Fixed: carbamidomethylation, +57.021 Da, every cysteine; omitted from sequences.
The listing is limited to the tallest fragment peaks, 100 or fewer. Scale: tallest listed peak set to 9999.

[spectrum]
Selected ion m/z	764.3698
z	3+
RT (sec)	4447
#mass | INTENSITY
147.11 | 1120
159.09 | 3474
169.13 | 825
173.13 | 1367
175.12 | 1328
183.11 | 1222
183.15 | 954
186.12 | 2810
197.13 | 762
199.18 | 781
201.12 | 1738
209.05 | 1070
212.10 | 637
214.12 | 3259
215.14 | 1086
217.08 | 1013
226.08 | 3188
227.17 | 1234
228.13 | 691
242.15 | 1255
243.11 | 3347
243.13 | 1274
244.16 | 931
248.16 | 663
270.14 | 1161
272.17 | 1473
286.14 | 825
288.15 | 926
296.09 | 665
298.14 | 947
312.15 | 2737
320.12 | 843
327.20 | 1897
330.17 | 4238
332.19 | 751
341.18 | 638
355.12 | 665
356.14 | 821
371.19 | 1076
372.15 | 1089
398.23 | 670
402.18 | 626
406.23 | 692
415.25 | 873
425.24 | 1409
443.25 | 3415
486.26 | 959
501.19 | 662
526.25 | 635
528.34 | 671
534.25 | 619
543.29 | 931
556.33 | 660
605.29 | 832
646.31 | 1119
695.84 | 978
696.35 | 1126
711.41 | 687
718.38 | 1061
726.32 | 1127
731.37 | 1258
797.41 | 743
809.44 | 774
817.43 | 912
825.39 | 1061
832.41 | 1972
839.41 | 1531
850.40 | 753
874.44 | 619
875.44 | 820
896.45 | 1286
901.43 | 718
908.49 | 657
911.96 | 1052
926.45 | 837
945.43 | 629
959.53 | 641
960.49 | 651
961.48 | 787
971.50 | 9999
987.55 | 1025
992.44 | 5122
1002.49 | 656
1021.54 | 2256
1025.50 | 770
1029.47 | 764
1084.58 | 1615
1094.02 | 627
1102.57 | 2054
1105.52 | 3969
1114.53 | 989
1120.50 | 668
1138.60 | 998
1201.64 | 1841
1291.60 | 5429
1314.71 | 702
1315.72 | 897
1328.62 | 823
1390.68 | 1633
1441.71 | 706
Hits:
#1 NQEELSSLVWICTSTHSATK, probability 99%
Molecular formula: C97H155N27O35S
Explained intensity: 37%
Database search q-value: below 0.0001
From protein: C-Jun-amino-terminal kinase-interacting protein 4 (SPAG9, O60271)
Species: Homo sapiens
Precursor neutral mass: 2290.088 Da
Peak identities: 147.11 = y(1) +K, 248.16 = y(2) +T, 406.23 = y(4) +SA, 543.29 = y(5) +H, 731.37 = y(7) +ST, 832.41 = y(8) +T, 992.44 = y(9) +C, 1105.52 = y(10) +I, 1291.60 = y(11) +W, 646.31 = y(11)(2+), 1390.68 = y(12) +V, 695.84 = y(12)(2+), 839.41 = y(15)(2+) +SSL, 960.49 = y(17)(2+) +EL, 243.11 = b(2) +NQ, 372.15 = b(3) +E, 501.19 = b(4) +E, 901.43 = b(8), 226.08 = b(2)-17, 355.12 = b(3)-17, 270.14 = int LSS-18, 288.15 = int LSS, 312.15 = int ELS-18, 330.17 = int ELS, 159.09 = imm W, 696.35 = y(12)(2+) iso1

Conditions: Taxonomy: Homo sapiens. Conditions of this sample: strain: RPTEC/TERT1; material: renal proximal tubular epithelial cells; genotype: APEX2 only; extract: streptavidin enrichment of biotinylated proteins. The digesting enzyme was trypsin. Recorded on Q Exactive.